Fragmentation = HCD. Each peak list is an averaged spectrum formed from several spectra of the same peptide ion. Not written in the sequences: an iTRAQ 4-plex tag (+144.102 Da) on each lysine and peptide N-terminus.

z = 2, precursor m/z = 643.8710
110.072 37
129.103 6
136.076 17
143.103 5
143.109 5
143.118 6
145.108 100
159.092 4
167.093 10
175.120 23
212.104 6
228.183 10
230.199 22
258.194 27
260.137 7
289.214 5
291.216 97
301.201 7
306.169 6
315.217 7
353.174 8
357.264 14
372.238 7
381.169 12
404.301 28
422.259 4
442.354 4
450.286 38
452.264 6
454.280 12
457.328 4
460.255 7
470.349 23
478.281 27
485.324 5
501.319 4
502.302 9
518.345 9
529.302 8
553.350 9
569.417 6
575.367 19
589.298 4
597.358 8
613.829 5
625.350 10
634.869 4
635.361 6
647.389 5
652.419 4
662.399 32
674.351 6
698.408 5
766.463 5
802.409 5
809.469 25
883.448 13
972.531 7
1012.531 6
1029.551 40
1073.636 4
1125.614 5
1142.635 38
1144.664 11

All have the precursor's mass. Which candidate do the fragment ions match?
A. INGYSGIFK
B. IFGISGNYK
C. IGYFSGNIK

Candidate C. Matched fragment ions of the b and y series: 4 for A, 7 for B and 13 for C.

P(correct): 99%
Identified fragments: 145.108 is intact tag, 291.216 is y_1+, 1029.551 is y_8+, 450.286 is a_3+, 662.399 is y_5+, 404.301 is y_2+, 258.194 is b_1+, 478.281 is b_3+, 809.469 is y_6+, 230.199 is a_1+, 575.367 is y_4+, 136.076 is immonium Y, 883.448 is b_7+, 625.350 is b_4+, 518.345 is y_3+, 597.358 is a_4+, 972.531 is y_7+, 315.217 is b_2+, 1012.531 is y_8-NH3+, 635.361 is p-NH3++, 501.319 is y_3-NH3+, 634.869 is p-H2O++